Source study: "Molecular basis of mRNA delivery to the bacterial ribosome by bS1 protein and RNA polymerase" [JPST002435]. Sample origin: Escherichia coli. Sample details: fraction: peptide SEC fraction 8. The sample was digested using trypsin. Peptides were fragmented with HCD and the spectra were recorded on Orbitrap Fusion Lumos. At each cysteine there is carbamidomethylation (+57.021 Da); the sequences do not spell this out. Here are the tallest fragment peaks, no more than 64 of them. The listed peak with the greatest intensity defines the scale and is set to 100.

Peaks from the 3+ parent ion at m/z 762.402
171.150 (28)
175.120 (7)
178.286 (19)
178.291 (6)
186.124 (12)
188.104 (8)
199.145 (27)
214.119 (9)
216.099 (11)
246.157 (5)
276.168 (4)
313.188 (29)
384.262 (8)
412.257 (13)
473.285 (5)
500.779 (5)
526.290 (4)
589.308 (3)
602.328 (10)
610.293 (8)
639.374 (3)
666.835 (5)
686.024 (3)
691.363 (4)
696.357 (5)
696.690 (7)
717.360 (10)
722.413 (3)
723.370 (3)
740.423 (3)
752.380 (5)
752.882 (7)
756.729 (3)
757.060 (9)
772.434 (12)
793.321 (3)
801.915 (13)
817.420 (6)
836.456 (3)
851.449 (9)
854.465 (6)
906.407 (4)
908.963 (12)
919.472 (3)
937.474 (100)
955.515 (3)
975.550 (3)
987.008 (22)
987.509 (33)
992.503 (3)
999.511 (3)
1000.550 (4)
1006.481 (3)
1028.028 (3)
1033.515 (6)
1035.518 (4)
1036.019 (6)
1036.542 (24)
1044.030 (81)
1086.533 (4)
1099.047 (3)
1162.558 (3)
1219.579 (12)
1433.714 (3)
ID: VVNVGDVVEVMVLDIDEERR
Est. probability: 0.99
Other possibilities: -
Modified residues: none | Monoisotopic mass: 2284.1733 Da | Matched intensity: 65% | Bond coverage: 10 of 19 | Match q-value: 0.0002 | Protein match: Small ribosomal subunit protein bS1 (rpsA, P0AG69) | Position in protein: 321-340 | Taxon: Escherichia coli | Observed mass: 2284.184 Da
Assigned peaks: y16++ at 937.47 | y18++ at 1044.03 | y17++ isotope at 987.51 | b3 at 313.19 | a2 at 171.15 | b2 at 199.15 | y17++ at 987.01 | y13++ at 801.92 | b4 at 412.26 | y15++ at 908.96 | int VN-CO at 186.12 | int VN at 214.12 | y14++ at 851.45 | a4 at 384.26 | y12++ isotope at 752.88 | y1 at 175.12 | y18+++ isotope at 696.69 | y18-NH3++ isotope at 1036.02 | y6 at 817.42 | y12++ at 752.38 | y18+++ at 696.36 | y18-NH3++ at 1035.52 | y4 at 589.31 | p-NH3+++ at 756.73